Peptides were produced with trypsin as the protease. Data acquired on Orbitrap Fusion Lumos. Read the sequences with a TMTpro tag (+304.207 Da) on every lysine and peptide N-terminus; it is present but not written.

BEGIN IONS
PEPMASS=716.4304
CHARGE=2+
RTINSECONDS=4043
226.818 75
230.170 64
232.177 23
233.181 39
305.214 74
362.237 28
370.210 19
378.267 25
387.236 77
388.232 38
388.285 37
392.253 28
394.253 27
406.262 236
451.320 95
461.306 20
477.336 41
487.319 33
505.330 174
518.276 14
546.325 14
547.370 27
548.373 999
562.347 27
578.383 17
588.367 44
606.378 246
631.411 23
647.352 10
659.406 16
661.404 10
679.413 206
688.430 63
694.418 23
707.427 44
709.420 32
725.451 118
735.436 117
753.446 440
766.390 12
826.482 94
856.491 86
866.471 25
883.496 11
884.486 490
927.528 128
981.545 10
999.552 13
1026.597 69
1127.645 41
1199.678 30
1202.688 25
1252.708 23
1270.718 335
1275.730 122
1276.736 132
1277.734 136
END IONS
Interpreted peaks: y1 +K = 451.320, y2 +P = 548.373, y3 +M = 679.413, y4 +F = 826.482, y5 +T = 927.528, y6 +V = 1026.597, b1 +T = 406.262, b2 +V = 505.330, b3 +T = 606.378, b4 +F = 753.446, b5 +M = 884.486, b6 +P = 981.545, y3-H2O = 661.404, b2-H2O = 487.319, b3-H2O = 588.367, b4-H2O = 735.436, b5-H2O = 866.471, a1 = 378.267, a2 = 477.336, a3 = 578.383, a4 = 725.451, a5 = 856.491, parent-H2O++ = 707.427, whole tag = 305.214
Match: TVTFMPK - 99%
Mods: only the fixed ones; Elemental formula: C54[13C]14H112N10[15N]4O16S; Monoisotopic mass: 1430.8453 Da; Share of listed intensity explained: 70%; From protein: Glutamine synthetase (glnA, Q6MR33); Residues whose order the peaks leave open: none